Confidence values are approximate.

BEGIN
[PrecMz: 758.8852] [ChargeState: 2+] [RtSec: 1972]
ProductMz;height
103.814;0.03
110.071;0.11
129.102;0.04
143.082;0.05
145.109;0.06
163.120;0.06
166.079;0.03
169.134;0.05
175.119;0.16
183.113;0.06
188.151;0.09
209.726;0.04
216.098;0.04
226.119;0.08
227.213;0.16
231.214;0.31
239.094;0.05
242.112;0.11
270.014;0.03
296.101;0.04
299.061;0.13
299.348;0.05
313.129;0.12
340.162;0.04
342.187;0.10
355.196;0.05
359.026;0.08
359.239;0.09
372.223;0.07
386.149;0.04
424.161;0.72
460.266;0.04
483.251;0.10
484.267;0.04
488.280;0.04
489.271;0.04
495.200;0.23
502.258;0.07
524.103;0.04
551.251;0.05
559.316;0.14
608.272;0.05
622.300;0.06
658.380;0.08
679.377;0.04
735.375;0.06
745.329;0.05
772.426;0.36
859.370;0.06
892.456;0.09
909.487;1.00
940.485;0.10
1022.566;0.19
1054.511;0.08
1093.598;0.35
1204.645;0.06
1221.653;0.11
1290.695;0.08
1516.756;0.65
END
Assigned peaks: Imm-H = 110.071, cleaved tag = 145.109, y1+ = 175.119, b1+ = 296.101, y3+ = 359.239, b2+ = 424.161, y4+ = 488.280, b3+ = 495.200, y5+ = 559.316, b4+ = 608.272, y6+ = 658.380, b5+ = 745.329, y7+ = 772.426, b6+ = 859.370, y8-NH3+ = 892.456, y8+ = 909.487, y9+ = 1022.566, y10+ = 1093.598, y11-NH3+ = 1204.645, y11+ = 1221.653, precursor+ = 1516.756
Peptide call: (+144.10)-C(+47.98)QAIHNVAEAIR
Posterior probability: 90%
Theoretical neutral mass: 1515.7586 Da | Precursor error: -1.8 ppm | Matched intensity: 63% | Backbone bonds with an ion: 10 of 11 | Neutral mass: 1515.756 Da | Order not fixed by the main ion series: A10-I11

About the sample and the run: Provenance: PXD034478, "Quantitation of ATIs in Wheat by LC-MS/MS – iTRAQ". Species in the dataset: Triticum aestivum and Triticum turgidum subsp. durum. Conditions of this sample: material: wholemeal flour (grain); extract: total extractable protein (50% 1-propanol, Tris-HCl, DTT), tryptic peptides; itraq mix: control cultivar (114, 116) and ATI-silenced line (115, 117). The digestion used trypsin. Which instrument? Q Exactive HF.